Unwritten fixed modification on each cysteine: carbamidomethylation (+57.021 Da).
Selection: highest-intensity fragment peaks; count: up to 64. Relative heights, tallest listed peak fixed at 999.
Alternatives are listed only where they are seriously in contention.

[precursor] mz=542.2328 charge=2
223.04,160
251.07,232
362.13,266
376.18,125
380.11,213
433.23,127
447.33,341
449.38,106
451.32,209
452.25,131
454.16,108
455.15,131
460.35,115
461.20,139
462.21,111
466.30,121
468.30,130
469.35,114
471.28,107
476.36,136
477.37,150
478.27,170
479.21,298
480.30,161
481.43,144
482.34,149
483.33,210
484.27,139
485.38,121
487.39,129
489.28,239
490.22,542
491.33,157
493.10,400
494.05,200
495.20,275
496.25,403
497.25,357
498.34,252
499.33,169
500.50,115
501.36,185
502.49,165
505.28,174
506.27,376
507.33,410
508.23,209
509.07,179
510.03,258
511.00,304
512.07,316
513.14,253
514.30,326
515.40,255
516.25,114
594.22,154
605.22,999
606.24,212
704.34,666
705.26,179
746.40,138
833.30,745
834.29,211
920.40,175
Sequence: YSEVDGGNDK
Match probability: 99%
PTMs: none
Formula: C44H66N12O20
Calculated mass: 1082.4516 Da
Explained intensity: 38%
Species: Trypanosoma cruzi
Neutral mass: 1082.451 Da
Order taken from the database: N8-K10
Ion assignments: 376.18: y3, 433.23: y4, 490.22: y5, 605.22: y6, 704.34: y7, 833.30: y8, 920.40: y9, 251.07: b2, 380.11: b3, 479.21: b4, 594.22: b5, 362.13: b3-H2O, 461.20: b4-H2O, 223.04: a2, 491.33: y5 13C, 606.24: y6 13C, 705.26: y7 13C, 834.29: y8 13C

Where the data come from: The sample material stems from Trypanosoma cruzi Dm28c. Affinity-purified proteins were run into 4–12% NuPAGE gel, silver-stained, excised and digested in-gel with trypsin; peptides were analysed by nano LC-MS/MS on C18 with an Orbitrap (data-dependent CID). Sample conditions: strain: Dm28c; genotype: wild type. Proteins were cut into peptides with trypsin. Note that the instrument was LTQ Orbitrap XL ETD. Fragment m/z values are accurate only to about 0.5.